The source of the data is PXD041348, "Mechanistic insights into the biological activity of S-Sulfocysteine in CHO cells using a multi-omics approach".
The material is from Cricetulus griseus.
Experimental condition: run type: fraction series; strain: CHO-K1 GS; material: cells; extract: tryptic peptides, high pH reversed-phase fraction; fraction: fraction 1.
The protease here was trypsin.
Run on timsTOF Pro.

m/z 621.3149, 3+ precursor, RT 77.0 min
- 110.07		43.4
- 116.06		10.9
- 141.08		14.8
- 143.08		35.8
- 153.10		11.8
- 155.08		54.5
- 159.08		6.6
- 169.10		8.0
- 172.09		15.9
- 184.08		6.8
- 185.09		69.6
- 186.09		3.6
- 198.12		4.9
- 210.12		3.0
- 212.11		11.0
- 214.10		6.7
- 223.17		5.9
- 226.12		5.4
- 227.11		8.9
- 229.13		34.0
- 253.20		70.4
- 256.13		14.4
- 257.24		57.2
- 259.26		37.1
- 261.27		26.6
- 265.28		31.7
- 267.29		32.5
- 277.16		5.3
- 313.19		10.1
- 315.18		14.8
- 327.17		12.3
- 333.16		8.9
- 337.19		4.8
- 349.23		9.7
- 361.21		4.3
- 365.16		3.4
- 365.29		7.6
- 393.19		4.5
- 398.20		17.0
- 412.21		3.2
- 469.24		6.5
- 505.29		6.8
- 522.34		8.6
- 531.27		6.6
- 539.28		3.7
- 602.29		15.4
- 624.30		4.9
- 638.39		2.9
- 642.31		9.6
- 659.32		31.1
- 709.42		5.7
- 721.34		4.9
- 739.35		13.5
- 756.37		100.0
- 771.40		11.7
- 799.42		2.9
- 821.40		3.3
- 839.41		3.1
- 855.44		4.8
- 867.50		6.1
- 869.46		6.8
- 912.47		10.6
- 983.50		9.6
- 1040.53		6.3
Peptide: (+42.01)-AAAAAAAGPGAGAGVPGAGGGGGAR [secure]
Modifications: acetylation on the N-terminus
Formula: C76H124N28O27
Theoretical neutral mass: 1860.9191 Da
Protein: Sugar phosphate transporter domain-containing protein (A0A8C2QCZ9)
Protein positions: 2-26
Protein's organism: Cricetulus griseus
Precursor neutral mass: 1860.923 Da
Order taken from the database: A1-A2, A7-A11, G19-R25
Assignments: b2 at 185.09; int(GAG) at 186.09; y2-NH3 at 229.13; b3 at 256.13; b4 at 327.17; b5 at 398.20; b6 at 469.24; y7 at 531.27; y8 at 602.29; y9-NH3 at 642.31; y9 at 659.32; y10-NH3 at 739.35; y10 at 756.37; y23^2+ at 839.41; y11 at 855.44; y12 at 912.47; y13 at 983.50; y14 at 1040.53